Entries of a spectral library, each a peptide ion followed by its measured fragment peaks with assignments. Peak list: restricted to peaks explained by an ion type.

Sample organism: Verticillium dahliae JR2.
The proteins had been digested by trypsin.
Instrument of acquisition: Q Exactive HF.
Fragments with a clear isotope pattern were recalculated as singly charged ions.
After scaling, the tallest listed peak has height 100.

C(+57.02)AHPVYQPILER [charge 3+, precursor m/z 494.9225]
110.07 ... 14 <immonium H>; 136.08 ... 42 <immonium Y>; 158.09 ... 2 <y1-NH3>; 169.13 ... 7 <internal PV-CO>; 175.12 ... 22 <y1>; 183.15 ... 15 <internal PI-CO>; 197.13 ... 2 <internal PV>; 199.18 ... 1 <internal IL-CO>;
204.08 ... 1 <a2>; 211.14 ... 7 <internal PI>; 215.14 ... 2 <internal LE-CO>; 227.17 ... 2 <internal IL>; 235.12 ... 4 <internal HP>; 243.13 ... 2 <internal LE>; 283.13 ... 2 <b5^2>; 287.14 ... 2 <y2-NH3>;
292.13 ... 6 <internal YQ>; 304.16 ... 3 <y2>; 314.20 ... 5 <y5^2>; 324.23 ... 2 <internal PIL>; 341.14 ... 2 <a3>; 351.12 ... 5 <b3-H2O>; 369.13 ... 37 <b3>; 400.22 ... 5 <y3-NH3>;
417.25 ... 36 <y3>; 466.18 ... 2 <b4>; 488.25 ... 1 <internal PVYQ>; 497.25 ... 2 <internal HPVY>; 530.33 ... 15 <y4>; 537.26 ... 27 <a5>; 565.25 ... 37 <b5>; 610.36 ... 4 <y5-NH3>;
627.38 ... 100 <y5>; 700.32 ... 8 <a6>; 728.32 ... 27 <b6>; 738.42 ... 14 <y6-NH3>; 856.38 ... 10 <b7>
Probability correct: 0.99